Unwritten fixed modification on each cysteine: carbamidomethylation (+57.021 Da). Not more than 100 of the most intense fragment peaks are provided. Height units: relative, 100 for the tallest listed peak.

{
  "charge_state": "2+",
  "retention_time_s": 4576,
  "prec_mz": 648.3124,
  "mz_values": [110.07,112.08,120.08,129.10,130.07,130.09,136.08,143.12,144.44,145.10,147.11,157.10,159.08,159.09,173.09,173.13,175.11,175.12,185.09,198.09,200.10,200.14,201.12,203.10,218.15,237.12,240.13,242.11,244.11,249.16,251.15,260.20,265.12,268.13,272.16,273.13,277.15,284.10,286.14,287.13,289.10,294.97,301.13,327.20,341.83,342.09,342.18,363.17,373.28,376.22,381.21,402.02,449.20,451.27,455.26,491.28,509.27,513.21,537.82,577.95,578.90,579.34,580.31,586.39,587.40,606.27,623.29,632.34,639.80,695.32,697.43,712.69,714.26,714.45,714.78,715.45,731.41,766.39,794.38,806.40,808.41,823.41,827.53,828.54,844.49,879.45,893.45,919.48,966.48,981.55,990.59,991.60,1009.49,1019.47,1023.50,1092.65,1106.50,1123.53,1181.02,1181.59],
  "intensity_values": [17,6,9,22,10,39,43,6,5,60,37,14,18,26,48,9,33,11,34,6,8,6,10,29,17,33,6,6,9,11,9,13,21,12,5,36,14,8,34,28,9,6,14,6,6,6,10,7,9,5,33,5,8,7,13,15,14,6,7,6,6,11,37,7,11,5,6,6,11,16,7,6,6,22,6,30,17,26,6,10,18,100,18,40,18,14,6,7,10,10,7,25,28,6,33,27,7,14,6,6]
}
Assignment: TANWGWAQYAK [99%]
Mods: none
Calculated mass: 1294.6095 Da
Backbone bonds with an ion: 9 of 10
From protein: TRAF-like (A0A0F7STK1)
Position in protein: 165-175
Taxon: Phaffia rhodozyma
Observed mass: 1294.610 Da
Order taken from the database: T1-A2
Peak assignments:
129.10 → y1-H2O
130.09 → y1-NH3
136.08 → Imm-Y
145.10 → a2
147.11 → y1
159.09 → Imm-W
173.09 → b2
200.14 → y2-H2O
201.12 → y2-NH3
218.15 → y2
287.13 → b3
363.17 → internal AQY
381.21 → y3
509.27 → y4
513.21 → b5-NH3
580.31 → y5
639.80 → precursor-NH3++
766.39 → y6
823.41 → y7
1009.49 → y8
1106.50 → y9-NH3
1123.53 → y9
Probable co-eluting peptide: TTTYIQNVLIK, 2+, precursor 647.37. Ions: b2 203.10, y2 260.20, y3 373.28, y5 586.39, y6 714.45, y7 827.53, y8 990.59

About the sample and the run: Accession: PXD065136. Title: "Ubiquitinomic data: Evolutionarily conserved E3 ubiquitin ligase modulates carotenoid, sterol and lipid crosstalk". This sample is of Phaffia rhodozyma origin. Sample details: strain: CBS 6938; material: cells; time: 12 h culture; extract: K-ε-GG ubiquitin remnant peptide enrichment. Proteins were proteolysed with trypsin. Recorded with HCD fragmentation (instrument: Q Exactive HF-X).